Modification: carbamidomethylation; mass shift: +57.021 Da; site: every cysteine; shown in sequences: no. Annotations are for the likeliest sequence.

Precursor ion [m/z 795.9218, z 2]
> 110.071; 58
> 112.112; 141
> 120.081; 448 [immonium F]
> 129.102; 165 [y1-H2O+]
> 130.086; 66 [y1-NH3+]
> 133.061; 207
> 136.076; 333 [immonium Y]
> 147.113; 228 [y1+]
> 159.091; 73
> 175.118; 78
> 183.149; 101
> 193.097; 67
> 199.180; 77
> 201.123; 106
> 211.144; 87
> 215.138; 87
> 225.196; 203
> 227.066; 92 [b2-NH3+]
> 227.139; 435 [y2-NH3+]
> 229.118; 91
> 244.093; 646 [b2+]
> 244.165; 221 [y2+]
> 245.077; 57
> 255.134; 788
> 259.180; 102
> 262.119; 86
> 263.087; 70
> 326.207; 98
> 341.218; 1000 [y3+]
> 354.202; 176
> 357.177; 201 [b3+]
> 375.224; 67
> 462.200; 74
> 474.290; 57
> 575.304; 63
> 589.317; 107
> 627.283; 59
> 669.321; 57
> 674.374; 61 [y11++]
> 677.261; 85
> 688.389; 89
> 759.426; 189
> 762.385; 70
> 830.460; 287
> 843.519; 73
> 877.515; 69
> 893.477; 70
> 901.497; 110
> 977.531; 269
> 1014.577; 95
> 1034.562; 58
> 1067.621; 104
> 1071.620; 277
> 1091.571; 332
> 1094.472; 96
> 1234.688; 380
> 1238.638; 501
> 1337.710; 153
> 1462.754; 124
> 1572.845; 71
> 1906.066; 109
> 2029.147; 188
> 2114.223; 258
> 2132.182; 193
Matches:
- DQIYDIFQ(deam)LLPPK (prob. 95%)
Modified residues: deamidation on Q8
Backbone bonds with an ion: 5 of 12
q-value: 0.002
Residues whose order the peaks leave open: D1-Q2, Y4-L10

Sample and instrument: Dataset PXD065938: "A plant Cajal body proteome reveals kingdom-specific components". Organism(s): Nicotiana benthamiana. Recorded for this sample: material: leaf nuclear fractions and isolated Cajal bodies; extract: fluorescence-activated sorted nuclei and particles, crosslink reversed; method: label-free, Orbitrap Exploris 480, top20 HCD; pooled peak list. Digested with trypsin. Fragments with a clear isotope pattern were recalculated as singly charged ions.